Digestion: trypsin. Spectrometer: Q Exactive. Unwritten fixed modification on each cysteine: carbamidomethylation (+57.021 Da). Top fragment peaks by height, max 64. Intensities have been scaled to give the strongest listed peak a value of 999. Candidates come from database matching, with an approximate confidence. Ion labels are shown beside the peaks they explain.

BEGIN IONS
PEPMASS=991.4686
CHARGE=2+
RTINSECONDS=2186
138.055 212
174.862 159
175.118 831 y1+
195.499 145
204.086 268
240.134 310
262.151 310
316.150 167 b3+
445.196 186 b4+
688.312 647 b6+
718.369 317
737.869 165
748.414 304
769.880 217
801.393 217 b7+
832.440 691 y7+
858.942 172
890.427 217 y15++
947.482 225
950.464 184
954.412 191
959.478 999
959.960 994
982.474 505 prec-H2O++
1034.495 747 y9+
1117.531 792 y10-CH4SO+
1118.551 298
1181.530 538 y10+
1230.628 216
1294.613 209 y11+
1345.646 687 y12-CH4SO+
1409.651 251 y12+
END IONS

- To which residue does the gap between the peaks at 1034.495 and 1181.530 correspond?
  With a residue mass of 147.035, methionine (M) with oxidation matches the gap of 147.035.

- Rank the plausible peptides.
  1. SDIEKDIM[Oxidation]SDTSGHFKR: 99%

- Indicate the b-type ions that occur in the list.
  b3, b4, b6 and b7.

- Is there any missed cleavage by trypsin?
  Yes; the enzyme missed 2, after K5 and K16.

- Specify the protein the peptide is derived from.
  Annexin (DPMN_055249, A0A9D4HQH4), residues 135 to 151.

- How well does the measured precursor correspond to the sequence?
  Calculated m/z: 991.4678; error: +0.8 ppm.